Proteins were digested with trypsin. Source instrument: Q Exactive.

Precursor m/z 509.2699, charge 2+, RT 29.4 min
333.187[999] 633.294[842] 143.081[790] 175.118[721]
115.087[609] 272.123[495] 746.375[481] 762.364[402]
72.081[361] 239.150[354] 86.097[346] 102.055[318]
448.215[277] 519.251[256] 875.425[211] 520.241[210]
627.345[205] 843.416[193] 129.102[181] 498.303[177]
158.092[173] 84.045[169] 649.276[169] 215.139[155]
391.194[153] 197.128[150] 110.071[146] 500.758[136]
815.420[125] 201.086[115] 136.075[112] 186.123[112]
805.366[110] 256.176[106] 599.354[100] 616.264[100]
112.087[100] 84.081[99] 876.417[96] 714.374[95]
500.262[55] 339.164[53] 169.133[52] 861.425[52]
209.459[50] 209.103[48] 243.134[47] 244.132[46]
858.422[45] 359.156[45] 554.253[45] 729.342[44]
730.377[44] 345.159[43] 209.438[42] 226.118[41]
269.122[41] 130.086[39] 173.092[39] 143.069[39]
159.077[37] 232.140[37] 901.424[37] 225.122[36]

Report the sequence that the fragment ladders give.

Precursor neutral mass is 1016.525 Da (m/z 509.2699, charge state 2+).

The y series is read from the C-terminus and starts from water plus a proton (19.018):
y1 175.118: +156.100 = R
y3 391.194: +216.076 = a gap that may be D + T, or E + S (this step gives no order)
y4 520.241: +129.047 = E
y5 649.276: +129.035 = E
y6 762.364: +113.088 = L/I
Last y ion to whole peptide (MH+): 255.17 = a gap that may be R + V (this step gives no order)

In the b series, reading runs from the N-terminus and begins at a proton (1.007):
b2 256.176: +255.169 = a gap that may be R + V (this step gives no order)
b4 498.303: +242.127 = a gap that may be E + L/I, or K + N (this step gives no order)
b5 627.345: +129.042 = E
b6 714.374: +87.029 = S
b7 843.416: +129.042 = E
Step from the final b ion to the whole peptide (MH+ - H2O): 156.11 = R

Sequence with mass gaps: (255.169 Da)LEESER. Mass does not tell L from I, so L stands for either.

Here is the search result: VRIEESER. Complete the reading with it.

The gap of 255.169 is VR, calculated 255.170.
Whole peptide: calculated 1016.525 Da, measured 1016.525.

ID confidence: 0.99
Fragment assignments: {"72.081": "V immonium", "84.045": "E-H2O immonium", "86.097": "L/I immonium", "102.055": "E immonium", "112.087": "R-NH3 immonium", "158.092": "y1-NH3", "175.118": "y1", "239.150": "b2-NH3", "256.176": "b2", "391.194": "y3", "498.303": "b4", "500.262": "parent-H2O^2", "500.758": "parent-NH3^2", "520.241": "y4", "599.354": "a5", "627.345": "b5", "649.276": "y5", "714.374": "b6", "762.364": "y6", "815.420": "a7", "843.416": "b7", "901.424": "y7-NH3"}